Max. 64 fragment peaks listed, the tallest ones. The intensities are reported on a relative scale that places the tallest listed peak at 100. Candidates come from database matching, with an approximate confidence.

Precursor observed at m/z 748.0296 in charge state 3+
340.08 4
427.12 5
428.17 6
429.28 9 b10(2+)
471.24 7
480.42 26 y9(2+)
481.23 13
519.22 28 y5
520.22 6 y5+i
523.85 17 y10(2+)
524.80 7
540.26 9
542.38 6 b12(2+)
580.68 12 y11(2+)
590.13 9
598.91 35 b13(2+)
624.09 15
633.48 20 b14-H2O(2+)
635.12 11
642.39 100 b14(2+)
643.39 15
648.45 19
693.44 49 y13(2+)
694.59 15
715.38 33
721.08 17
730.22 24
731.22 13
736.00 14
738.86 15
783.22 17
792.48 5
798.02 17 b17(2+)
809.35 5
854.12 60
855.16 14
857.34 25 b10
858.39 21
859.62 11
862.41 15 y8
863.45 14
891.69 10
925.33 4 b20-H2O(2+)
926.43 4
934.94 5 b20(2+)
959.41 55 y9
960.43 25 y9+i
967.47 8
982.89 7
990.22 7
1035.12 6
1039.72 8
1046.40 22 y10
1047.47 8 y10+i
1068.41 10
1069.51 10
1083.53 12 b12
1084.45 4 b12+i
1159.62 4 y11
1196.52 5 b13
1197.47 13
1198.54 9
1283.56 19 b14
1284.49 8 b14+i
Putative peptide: HGGPGPGGPE(+14.02)PELSPITEGSEAR
Match probability: 25%
Runners-up: none

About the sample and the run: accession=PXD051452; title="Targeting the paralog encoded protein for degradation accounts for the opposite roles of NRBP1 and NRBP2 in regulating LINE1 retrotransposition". The sample analysed here came from Homo sapiens. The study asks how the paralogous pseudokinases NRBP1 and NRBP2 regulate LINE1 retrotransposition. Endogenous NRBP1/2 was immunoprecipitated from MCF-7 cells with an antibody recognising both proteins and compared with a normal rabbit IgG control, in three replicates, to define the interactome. The digest was prepared with trypsin. Fragments were measured at unit resolution, so match them within 0.5 m/z.